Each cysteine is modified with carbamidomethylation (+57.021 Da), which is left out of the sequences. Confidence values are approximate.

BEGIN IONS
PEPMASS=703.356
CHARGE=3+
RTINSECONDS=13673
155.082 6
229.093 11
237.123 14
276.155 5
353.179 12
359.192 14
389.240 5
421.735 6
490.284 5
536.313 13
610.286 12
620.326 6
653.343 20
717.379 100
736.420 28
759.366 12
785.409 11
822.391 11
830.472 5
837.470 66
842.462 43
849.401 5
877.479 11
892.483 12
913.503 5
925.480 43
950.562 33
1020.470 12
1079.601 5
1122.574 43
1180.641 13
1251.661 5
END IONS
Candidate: NNGGGSLQEATELTSLFIEK, secure
Formula: C90H146N24O34; Theoretical neutral mass: 2107.0433 Da; Protein match: Tail-specific protease prc (prc, Q88M55); Position in protein: 427-446; Order taken from the database: G3-E9, S15-L16, E19-K20
Peak assignments:
276.155 → y2
389.240 → y3
536.313 → y4
736.420 → y6
837.470 → y7
950.562 → y8
1079.601 → y9
1180.641 → y10
1251.661 → y11
229.093 → b2

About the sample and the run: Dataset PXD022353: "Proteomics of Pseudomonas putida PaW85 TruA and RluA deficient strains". Taxon: Pseudomonas putida KT2440. Sample conditions: strain: PaW85 (KT2440 isogenic); material: whole cells; genotype: rluA deletion; medium: M9 glucose + casamino acids; time: mid-log phase. Digestion of the proteins employed trypsin. Measured on LTQ Orbitrap XL.